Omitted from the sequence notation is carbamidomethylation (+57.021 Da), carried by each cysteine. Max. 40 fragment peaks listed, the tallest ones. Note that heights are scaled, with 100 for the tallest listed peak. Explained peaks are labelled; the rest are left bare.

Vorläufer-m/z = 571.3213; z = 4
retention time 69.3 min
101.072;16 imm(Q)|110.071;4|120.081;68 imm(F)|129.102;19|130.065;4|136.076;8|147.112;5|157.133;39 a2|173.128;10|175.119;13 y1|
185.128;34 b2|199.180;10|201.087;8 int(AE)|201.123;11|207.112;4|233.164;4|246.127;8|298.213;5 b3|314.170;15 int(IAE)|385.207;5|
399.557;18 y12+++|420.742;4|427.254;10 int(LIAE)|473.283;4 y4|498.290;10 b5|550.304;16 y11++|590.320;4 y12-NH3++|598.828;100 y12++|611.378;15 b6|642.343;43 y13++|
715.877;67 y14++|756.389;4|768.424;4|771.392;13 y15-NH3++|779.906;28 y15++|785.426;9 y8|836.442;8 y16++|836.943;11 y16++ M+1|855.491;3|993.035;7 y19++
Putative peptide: ALIAELLQFSPSARPSAGQVAR
Confidence in the match: high, 99%
Other contenders: none found
Modified residues: none; Elemental formula: C101H168N30O30; Intensity explained: 84%; Bond coverage: 12 of 21; Observed mass: 2281.256 Da

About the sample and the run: Sample from Homo sapiens. Sample conditions: material: ejaculated spermatozoa. Protein cleavage by trypsin. The peptide ions were fragmented by HCD.